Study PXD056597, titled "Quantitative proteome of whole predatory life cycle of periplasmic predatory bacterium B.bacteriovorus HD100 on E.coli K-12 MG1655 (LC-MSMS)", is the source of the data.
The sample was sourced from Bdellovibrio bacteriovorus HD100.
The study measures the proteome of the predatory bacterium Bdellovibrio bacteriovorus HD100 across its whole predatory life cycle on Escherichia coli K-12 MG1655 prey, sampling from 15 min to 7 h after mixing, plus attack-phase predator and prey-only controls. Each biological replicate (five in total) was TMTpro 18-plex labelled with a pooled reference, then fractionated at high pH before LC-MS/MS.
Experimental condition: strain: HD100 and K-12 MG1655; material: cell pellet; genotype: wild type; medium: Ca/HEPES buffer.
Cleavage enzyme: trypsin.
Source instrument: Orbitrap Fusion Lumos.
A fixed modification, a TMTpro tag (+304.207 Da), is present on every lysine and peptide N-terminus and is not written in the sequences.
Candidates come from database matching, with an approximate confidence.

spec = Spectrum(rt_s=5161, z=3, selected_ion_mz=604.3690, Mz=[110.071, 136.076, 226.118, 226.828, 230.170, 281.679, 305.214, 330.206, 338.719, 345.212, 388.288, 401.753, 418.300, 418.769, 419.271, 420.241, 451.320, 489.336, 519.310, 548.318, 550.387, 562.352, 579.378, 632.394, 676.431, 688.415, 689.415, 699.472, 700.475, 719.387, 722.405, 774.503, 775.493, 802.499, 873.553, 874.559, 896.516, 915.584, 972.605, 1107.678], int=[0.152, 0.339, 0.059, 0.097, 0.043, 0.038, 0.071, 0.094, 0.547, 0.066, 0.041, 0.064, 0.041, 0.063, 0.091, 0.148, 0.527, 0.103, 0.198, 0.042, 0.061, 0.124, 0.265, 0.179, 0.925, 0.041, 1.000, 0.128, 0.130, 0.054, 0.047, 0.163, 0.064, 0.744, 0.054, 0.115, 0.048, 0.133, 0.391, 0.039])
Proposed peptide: DVLGLLGYPQK (0.99)
Modifications: only the fixed ones | Molecular formula: C72[13C]14H141N15[15N]4O22 | Matched intensity: 80% | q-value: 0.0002 | Protein's organism: Bdellovibrio bacteriovorus | Observed mass: 1810.085 Da
Marked peaks: 451.320 y1, 579.378 y2, 676.431 y3, 338.719 y3++, 896.516 y5, 420.241 b1, 519.310 b2, 632.394 b3, 689.415 b4, 802.499 b5, 915.584 b6, 972.605 b7, 562.352 y2-NH3, 281.679 y2-NH3++, 330.206 y3-NH3++, 774.503 a5, 226.118 int. PQ, 136.076 immonium Y, 305.214 whole tag